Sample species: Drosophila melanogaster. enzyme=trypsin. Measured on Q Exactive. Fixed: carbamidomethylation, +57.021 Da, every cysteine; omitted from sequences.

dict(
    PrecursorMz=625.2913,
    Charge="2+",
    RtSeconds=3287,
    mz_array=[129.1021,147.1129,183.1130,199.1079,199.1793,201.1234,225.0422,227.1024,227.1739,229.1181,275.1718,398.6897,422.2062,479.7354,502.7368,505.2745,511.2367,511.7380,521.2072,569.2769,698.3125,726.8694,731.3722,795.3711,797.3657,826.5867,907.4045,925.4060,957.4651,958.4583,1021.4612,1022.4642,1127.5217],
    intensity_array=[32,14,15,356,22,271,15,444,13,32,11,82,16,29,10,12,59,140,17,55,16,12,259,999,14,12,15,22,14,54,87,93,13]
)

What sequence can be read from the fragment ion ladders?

The precursor ion at m/z 625.2913 carries charge 2+, so its neutral mass is 1248.568 Da.

y ions: C-terminus first, starting mass water plus a proton (19.018):
y1 147.1129: +128.0951 = K
y2 275.1718: +128.0589 = Q
y3 422.2062: +147.0344 = M(+15.99)
y4 569.2769: +147.0707 = F
y5 698.3125: +129.0356 = E
y6 795.3711: +97.0586 = P
y8 1021.4612: +226.0901 = a gap consistent with E + P
Taking the last y ion from MH+ leaves 228.11 = a gap consistent with D + L/I, or E + V

These singly charged ions give only part of the sequence: <228.11><226.0901>PEFM(ox)QK.

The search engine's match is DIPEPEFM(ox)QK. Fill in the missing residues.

228.11: DI, 228.111 by calculation
226.0901: PE, 226.095 by calculation
Peptide mass: 1248.570 Da (calculated).

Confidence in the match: 0.99
Assignments: 795.3711 [y6], 227.1024 [internal PE], 199.1079 [internal PE-28], 201.1234 [a2], 731.3722 [y6-64], 1022.4642 [y8 isotope], 1021.4612 [y8], 511.2367 [y8^2], 569.2769 [y4], 129.1021 [y1-18], 229.1181 [b2], 521.2072 [internal PEFM(ox)], 698.3125 [y5], 422.2062 [y3], 147.1129 [y1], 957.4651 [y8-64], 505.2745 [y4-64], 275.1718 [y2]